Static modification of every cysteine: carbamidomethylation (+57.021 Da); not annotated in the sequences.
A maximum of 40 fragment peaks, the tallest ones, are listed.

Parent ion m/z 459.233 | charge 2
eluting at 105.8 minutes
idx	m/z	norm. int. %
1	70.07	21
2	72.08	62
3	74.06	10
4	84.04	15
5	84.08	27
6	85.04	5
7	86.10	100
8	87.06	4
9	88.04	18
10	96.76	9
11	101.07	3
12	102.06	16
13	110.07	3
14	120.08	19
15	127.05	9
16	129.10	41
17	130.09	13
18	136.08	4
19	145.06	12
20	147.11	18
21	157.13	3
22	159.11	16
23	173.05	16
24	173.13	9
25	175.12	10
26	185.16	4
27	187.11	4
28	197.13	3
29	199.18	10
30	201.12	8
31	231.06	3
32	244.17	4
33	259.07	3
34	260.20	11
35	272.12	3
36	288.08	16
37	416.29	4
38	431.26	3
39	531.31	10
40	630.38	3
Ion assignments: {"147.11": "y1", "260.20": "y2", "416.29": "y4", "531.31": "y5", "630.38": "y6", "173.05": "b2", "288.08": "b3", "129.10": "y1-H2O", "130.09": "y1-NH3", "88.04": "a1", "145.06": "a2", "272.12": "internal GDV", "72.08": "V immonium", "84.08": "K-NH3 immonium", "86.10": "L/I immonium"}
Peptide candidates:
1) DGDVDGVLK - 99%
Elemental formula: C38H64N10O16
Explained intensity: 64%
Cleavages seen: 6 of 8
Observed mass: 916.451 Da
Residues the ladder does not order: D1-G2, G6-V7

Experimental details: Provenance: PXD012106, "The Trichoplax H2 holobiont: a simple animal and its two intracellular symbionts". Origin (species): Trichoplax sp. H2. The sample: material: whole animals. Peptides were generated by digestion with trypsin. Mass spectrometer Q Exactive, fragmentation HCD.